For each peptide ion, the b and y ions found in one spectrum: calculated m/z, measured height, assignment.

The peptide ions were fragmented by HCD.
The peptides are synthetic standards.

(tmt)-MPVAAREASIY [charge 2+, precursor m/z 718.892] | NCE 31
182.08: 0.03 "y1"
295.17: 0.02 "y2"
361.21: 0.54 "b1"
428.26: 0.05 "b6²⁺"
458.26: 0.01 "b2"
492.78: 0.03 "b7²⁺"
528.30: 0.02 "b8²⁺"
538.79: 0.01 "y10²⁺"
557.33: 0.06 "b3"
571.81: 0.12 "b9²⁺"
628.37: 0.26 "b4"
699.41: 0.06 "b5"
738.38: 0.01 "y6"
809.42: 0.03 "y7"
880.45: 0.05 "y8"
979.52: 0.03 "y9"
1076.57: 1.00 "y10"
1142.62: 0.02 "b9"

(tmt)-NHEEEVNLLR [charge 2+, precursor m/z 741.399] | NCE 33
175.12: 0.80 "y1"
288.20: 0.09 "y2"
344.21: 0.56 "b1"
401.29: 0.06 "y3"
434.70: 0.50 "b5²⁺"
481.27: 0.23 "b2"
484.24: 0.32 "b6²⁺"
515.33: 0.09 "y4"
541.26: 1.00 "b7²⁺"
569.80: 0.15 "y9²⁺"
597.80: 0.34 "b8²⁺"
610.31: 0.26 "b3"
614.40: 0.33 "y5"
654.34: 0.04 "b9²⁺"
739.36: 0.20 "b4"
743.44: 0.26 "y6"
868.40: 0.34 "b5"
872.48: 0.33 "y7"
967.47: 0.18 "b6"
1001.53: 0.32 "y8"
1081.51: 0.24 "b7"
1138.59: 0.39 "y9"
1194.60: 0.19 "b8"
1307.68: 0.25 "b9"

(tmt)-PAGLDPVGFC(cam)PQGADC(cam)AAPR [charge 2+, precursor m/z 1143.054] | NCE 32
272.17: 0.04 "y2"
343.21: 0.03 "y3"
398.26: 0.11 "b2"
455.28: 0.07 "b3"
568.37: 0.11 "b4"
574.28: 0.26 "y5"
683.39: 1.00 "b5"
689.30: 0.03 "y6"
817.36: 0.03 "y8"
879.51: 0.07 "b7"
936.54: 0.03 "b8"
1042.47: 0.08 "y10"
1083.60: 0.04 "b9"
1202.50: 0.03 "y11"
1243.63: 0.04 "b10"
1406.59: 0.04 "y13"
1602.72: 0.21 "y15"

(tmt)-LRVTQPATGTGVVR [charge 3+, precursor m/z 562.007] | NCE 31
175.12: 0.74 "y1"
250.18: 0.09 "b2²⁺"
274.19: 0.03 "y2"
299.72: 0.03 "b3²⁺"
345.20: 0.04 "y7²⁺"
350.24: 0.12 "b4²⁺"
414.27: 0.62 "b5²⁺"
429.25: 0.35 "y9²⁺"
430.28: 0.09 "y4"
462.80: 0.22 "b6²⁺"
498.31: 0.59 "b7²⁺"
499.36: 0.14 "b2"
531.32: 0.09 "y5"
548.84: 0.26 "b8²⁺"
577.35: 0.16 "b9²⁺"
588.35: 0.41 "y6"
627.87: 0.12 "b10²⁺"
656.38: 0.94 "b11²⁺"
671.38: 0.08 "y13²⁺"
689.39: 0.72 "y7"
699.47: 0.05 "b4"
705.92: 0.98 "b12²⁺"
755.45: 0.46 "b13²⁺"
760.43: 0.27 "y8"
827.53: 0.21 "b5"
857.48: 1.00 "y9"
985.54: 0.07 "y10"
995.62: 0.04 "b7"
1086.59: 0.07 "y11"
1311.76: 0.06 "b11"

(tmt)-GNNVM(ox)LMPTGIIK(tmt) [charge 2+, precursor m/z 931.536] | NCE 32
287.19: 0.05 "b1"
376.28: 0.74 "y1"
401.23: 0.08 "b2"
489.36: 0.32 "y2"
515.28: 0.26 "b3"
602.44: 0.05 "y3"
614.35: 0.36 "b4"
659.47: 0.15 "y4"
674.40: 0.07 "y10²⁺"
731.42: 0.04 "y11²⁺"
760.51: 0.05 "y5"
761.38: 0.15 "b5"
857.57: 1.00 "y6"
874.47: 0.22 "b6"
988.61: 0.26 "y7"
1005.51: 0.34 "b7"
1101.69: 0.12 "y8"
1203.61: 0.01 "b9"
1248.73: 0.05 "y9"
1260.63: 0.03 "b10"
1347.79: 0.01 "y10"
1373.71: 0.04 "b11"
1486.80: 0.04 "b12"

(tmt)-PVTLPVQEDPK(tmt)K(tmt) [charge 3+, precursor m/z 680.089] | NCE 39
327.22: 0.01 "b1"
376.28: 0.13 "y1"
415.80: 1.00 "y3²⁺"
426.29: 0.13 "b2"
473.31: 0.05 "y4²⁺"
527.34: 0.26 "b3"
537.83: 0.01 "y5²⁺"
601.86: 0.03 "y6²⁺"
640.42: 0.24 "b4"
699.92: 0.09 "y8²⁺"
737.48: 0.01 "b5"
756.46: 0.02 "y9²⁺"
806.99: 0.01 "y10²⁺"
830.59: 0.17 "y3"
836.54: 0.03 "b6"
945.61: 0.01 "y4"
1208.67: 0.07 "b9"
1398.84: 0.03 "y8"

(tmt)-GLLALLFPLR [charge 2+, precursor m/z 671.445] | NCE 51
175.12: 0.49 "y1"
287.19: 0.38 "b1"
288.20: 0.05 "y2"
385.26: 0.14 "y3"
400.28: 0.48 "b2"
513.36: 0.67 "b3"
532.32: 0.05 "y4"
584.40: 1.00 "b4"
645.41: 0.02 "y5"
697.48: 0.32 "b5"
758.49: 0.01 "y6"
810.57: 0.04 "b6"
829.53: 0.02 "y7"
942.61: 0.01 "y8"

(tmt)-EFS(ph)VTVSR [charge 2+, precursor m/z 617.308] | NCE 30
175.12: 1.00 "y1"
262.15: 0.70 "y2"
359.21: 0.53 "b1"
361.22: 0.48 "y3"
462.27: 0.48 "y4"
506.28: 0.20 "b2"
561.34: 0.91 "y5"
873.40: 0.10 "b5"

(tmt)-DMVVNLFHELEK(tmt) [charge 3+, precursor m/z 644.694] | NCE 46
345.20: 0.31 "b1"
376.28: 0.36 "y1"
442.76: 0.02 "y5²⁺"
476.24: 0.64 "b2"
505.32: 0.25 "y2"
575.31: 1.00 "b3"
593.32: 0.01 "b8²⁺"
618.40: 0.32 "y3"
674.37: 0.65 "b4"
747.45: 0.27 "y4"
788.42: 0.94 "b5"
884.50: 0.09 "y5"
901.50: 0.23 "b6"
1031.57: 0.02 "y6"
1048.57: 0.06 "b7"

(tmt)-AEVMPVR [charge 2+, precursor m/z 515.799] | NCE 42
175.12: 1.00 "y1"
301.21: 0.12 "b1"
371.24: 0.16 "y3"
430.25: 0.52 "b2"
529.32: 0.72 "b3"
601.35: 0.19 "y5"
660.36: 0.70 "b4"
730.39: 0.07 "y6"
757.41: 0.04 "b5"
856.48: 0.09 "b6"

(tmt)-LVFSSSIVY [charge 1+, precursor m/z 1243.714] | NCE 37
343.25: 1.00 "b1"
442.32: 0.82 "b2"
589.39: 0.45 "b3"
676.42: 0.39 "b4"
763.46: 0.42 "b5"
850.49: 0.60 "b6"
963.57: 0.10 "b7"
1062.64: 0.05 "b8"